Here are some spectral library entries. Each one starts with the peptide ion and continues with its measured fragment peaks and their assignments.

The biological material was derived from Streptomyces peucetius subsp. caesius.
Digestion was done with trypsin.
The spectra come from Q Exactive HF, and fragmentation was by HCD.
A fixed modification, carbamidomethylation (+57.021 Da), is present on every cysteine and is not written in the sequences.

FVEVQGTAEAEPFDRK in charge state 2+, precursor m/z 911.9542
129.1024	548 "y1-H2O"
135.6167	420
175.1192	1456
183.1129	1592
201.1236	1577 "internal VE-CO"
211.1076	1215 "internal VE-H2O"
219.1493	10000 "a2"
219.1740	417
228.1347	1198 "internal VQ"
229.1182	1666 "internal VE"
247.1443	9619 "b2"
269.1245	372
301.5077	783
303.2140	4541 "y2"
328.1884	443 "internal VEV"
339.1659	1016 "internal EVQ-H2O"
341.1466	403
357.1774	872 "internal EVQ"
376.1872	8960 "b3"
418.2403	521 "y3"
447.2593	651 "a4"
470.1923	384
475.2543	1249 "b4"
492.2820	362
514.2765	754
516.2535	618 "internal PFDR"
534.2698	1420
559.3267	1161
644.3498	413 "y5-H2O"
645.3353	634 "y5-NH3"
662.3626	6997 "y5"
665.8220	435 "y12-H2O^2"
666.3165	1232 "y12-NH3^2"
674.8246	560 "y12^2"
675.3318	650 "y12^2+i"
684.8698	1610
724.3586	759 "y13^2"
734.3435	387
779.8778	473 "y14-H2O^2"
791.4040	1306 "y6"
799.9555	503
808.9476	477
854.4789	685
862.4442	2700 "y7"
902.9419	541 "prec-H2O^2"
903.4564	501
973.4748	412 "y8-H2O"
991.4845	2310 "y8"
1062.5253	2837 "y9"
1092.4940	809
1117.6523	735
1163.5659	1895 "y10"
1202.5670	1219
1203.5540	1115 "y11-NH3"
1220.5906	8716 "y11"
1330.6368	967 "y12-H2O"
1331.6301	2502 "y12-NH3"
1348.6471	4031 "y12"
1350.6693	845
1368.7330	471
1447.7219	1699 "y13"
1558.7267	379
1559.7406	587 "y14-NH3"
1576.7585	1138 "y14"
Confidence: 99%

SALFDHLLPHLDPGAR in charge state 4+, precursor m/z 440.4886
129.1030	226
130.0867	295
131.0816	3760 "a2"
141.0659	450 "b2-H2O"
155.0814	228 "internal PG"
157.1340	565
158.0919	270 "y1-NH3"
159.0767	1102 "b2"
166.0617	251
175.1190	969 "y1"
183.1127	283
183.1484	265
185.1655	393
191.1176	382
200.6188	249 "y4^2"
201.1228	251 "internal LD-CO"
207.1242	414 "internal PH-CO"
209.1035	336
223.1544	286 "internal HL-CO"
225.0986	279 "internal DH-CO"
229.1184	221 "internal LD"
233.1638	909
235.0809	256
235.1179	704 "internal PH"
251.1519	529 "internal HL"
253.0941	1052 "internal DH"
266.1605	437
299.6783	220
301.5105	643
303.1788	364 "y3"
308.1729	263
328.1868	409
346.2253	385
364.2367	238 "internal HLL"
366.1776	1654 "internal DHL"
382.1496	254
383.2025	1043 "y7^2"
400.1646	736 "internal FDH"
400.2301	10000 "y4"
409.2314	276 "y11^3"
413.7346	255
431.7284	574 "y8^2"
432.2366	247
463.2302	695 "internal PHLD"
472.2903	204
479.2596	312 "y9-H2O^2"
488.2781	227 "y9^2"
502.2770	409
513.2450	475 "internal LFDH"
515.2553	375 "y5"
515.3331	238
576.3128	261
598.3355	634
601.3124	253
626.3305	740
628.3398	450 "y6"
662.4023	880
733.4327	263
739.4155	436
740.4076	255
749.3923	386
781.4115	217
862.4484	1234 "y8"
975.5275	260 "y9"
Confidence: 99%

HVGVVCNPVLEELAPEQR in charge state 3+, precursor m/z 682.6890
140.9918	909
141.1019	683
157.1341	1047 "internal LA-CO"
169.1341	3188 "internal PV-CO"
175.1194	3418 "y1"
183.1530	885
184.0727	1334
185.1297	938 "internal LA"
187.1084	1838
197.1292	1671 "internal PV"
215.1027	1509
215.1390	1719 "internal LE-CO"
233.1297	1953
237.1353	1637 "b2"
243.1342	2786 "internal LE"
247.1454	956
257.1609	833
273.0895	730
275.0824	1819 "internal CN"
286.1522	1329 "y2-NH3"
301.5226	3201
303.1776	4744 "y2"
338.1834	1229
346.6949	1245
362.1721	1823
372.1765	1470 "internal LEE"
383.6875	1406 "b7^2"
393.2255	2642 "b4"
432.2153	2607 "y3"
455.2604	934
459.2390	1516
467.7490	1101
481.7498	1041 "b9^2"
492.2962	2910 "b5"
512.2471	2291 "y4-NH3"
529.2739	9868 "y4"
538.2931	990 "b10^2"
600.3109	7056 "y5"
652.3232	2135 "b6"
675.3743	781
713.3999	4207 "y6"
742.4412	2023
766.3686	10000 "b7"
798.4808	7163
842.4330	3555 "y7"
897.5472	2563
905.5092	2086
962.4856	3083 "b9"
971.4838	3940 "y8"
1075.5521	1005
1084.5659	5903 "y9"
1086.5579	1276
1181.6874	1168
1204.6093	916 "b11"
1333.6512	984 "b12"
Confidence: 99%

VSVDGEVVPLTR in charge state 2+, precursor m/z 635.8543
101.0715	3213
102.0554	2064 "immonium E"
110.0718	9658
112.0878	1088 "immonium R-NH3"
120.0813	10000
127.0874	1111
129.0665	1216
129.1027	7266
130.0865	2134
136.0762	4961
141.1025	1895
143.1178	4985
147.1129	2075
157.1344	1420
158.0933	1377 "y1-NH3"
159.0923	3384
159.1132	4373 "a2"
169.0972	2261 "b2-H2O"
169.1338	1207
171.1138	1914
173.0928	1100
173.1285	2646
175.1195	8281 "y1"
183.1498	1678
185.1284	1237
187.0719	1516
187.1085	3821 "b2"
187.1448	1564
197.1291	2062
199.1812	2717
200.1393	2004
201.1242	2174
207.1121	1500
211.1438	1241
215.1398	1659
226.1199	1154
228.1358	1304
229.1189	1273
232.1407	2239
235.1091	1573
240.1356	1926
244.0945	1277
244.1295	1224
246.1580	1383
256.2017	1349
268.1656	2137 "b3-H2O"
301.5233	2646
302.1342	1259 "internal SVD"
316.1660	1333
327.2032	1070
470.1903	1456
486.3059	7632 "y4"
569.2574	1758 "b6-H2O"
569.7665	1609
585.3718	3657 "y5"
651.3088	1250
684.4446	4924 "y6"
813.4875	1201 "y7"
870.5058	5850 "y8"
931.4528	1091
985.5361	7251 "y9"
986.5225	2480
1084.5894	1274 "y10"
1171.6315	1182 "y11"
Confidence: 99%

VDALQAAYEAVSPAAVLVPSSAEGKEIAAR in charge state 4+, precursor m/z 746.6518
213.1601	968 "internal VL"
215.1028	1183 "b2"
215.1391	605
240.1346	3005 "internal PAA"
242.1500	898 "internal LQ"
256.1299	853 "internal SPA"
284.1970	1205 "internal AVL"
286.1397	1664 "b3"
293.1129	933 "internal YE"
301.5149	404
311.2081	1225
313.1884	523 "internal ALQ"
327.1662	1042 "internal SPAA"
339.2031	2274 "internal PAAV"
353.2184	394
355.2333	502 "internal AAVL"
364.1503	784 "internal AYE"
371.2296	387 "a4"
399.2261	396 "b4"
424.2941	665
426.2370	874
430.2804	537 "y4"
435.1875	429 "internal AAYE"
452.2878	2473 "internal PAAVL"
489.2776	370
499.2524	424
510.2633	564 "b5-NH3"
516.2766	354 "y10^2"
523.3601	361
527.2820	381 "b5"
539.3248	920
551.3561	920 "internal PAAVLV"
559.3216	517 "y5"
559.7939	439 "y11^2"
560.3023	405
570.2902	436
589.6678	465
598.3200	487 "b6"
599.3166	665 "y12-H2O^2"
605.2927	364
608.3204	6821 "y12^2"
638.3863	542
657.8562	1749 "y13^2"
669.3593	1058 "b7"
714.4012	632 "y14^2"
733.3461	647
744.4381	1015 "y7"
763.9323	613 "y15^2"
799.4552	585 "y16^2"
832.4175	628 "b8"
861.4370	423
862.4164	369
873.4810	670 "y8"
883.4921	671 "y18^2"
944.5097	461 "y9"
961.4600	828 "b9"
1014.5134	400 "y10-NH3"
1031.5458	387 "y10"
1032.5088	1023 "b10"
1102.5890	441
1118.5828	894 "y11"
1215.6342	10000 "y12"
1314.7031	1493 "y13"
1427.7920	928 "y14"
Confidence: 99%

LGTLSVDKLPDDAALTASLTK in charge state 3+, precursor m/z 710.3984
147.1131	1395 "y1"
155.0821	1458
158.0926	1378
159.0760	1798
169.1339	1434
171.1126	1571 "b2"
173.1283	1309
175.1191	4864
183.1123	1212
183.1501	1158
187.1442	2465
199.1081	1330
201.1232	1862
213.0870	1988
215.1389	1884
226.1204	1741
226.1539	2303
244.1285	3234
248.1595	2289 "y2"
254.1499	5563 "b3-H2O"
258.1096	1181 "internal DAA"
261.0904	1418
272.1302	1158
272.1589	4707 "b3"
288.2029	1379
301.4879	2006
301.5282	2240
321.1561	1900
328.1139	1983 "internal PDD"
339.2000	1311
339.2399	2763 "internal KLP"
357.2524	1587
361.2400	1443 "y3"
367.2332	1468 "y7^2"
399.1503	1467 "internal PDDA"
422.2412	1231
448.2750	2040 "y4"
519.3147	1989 "y5"
525.3033	1385
543.3144	3147
582.3054	1731
620.3646	5544 "y6"
635.3497	2141
693.3397	3809
712.3263	1533
712.4491	2101
733.4439	3715 "y7"
748.4354	2084
804.4829	3401 "y8"
808.4995	1334
842.3945	1149
875.5218	2404 "y9"
899.5040	1160
927.5460	1311 "b9"
948.5492	1791
990.5374	2338 "y10"
1106.6018	1153
1107.6119	1188
1134.6072	1259
1184.5869	1159
1202.6272	10000 "y12"
1204.6251	1784
1221.6487	1351
1315.7013	1863 "y13"
Confidence: 99%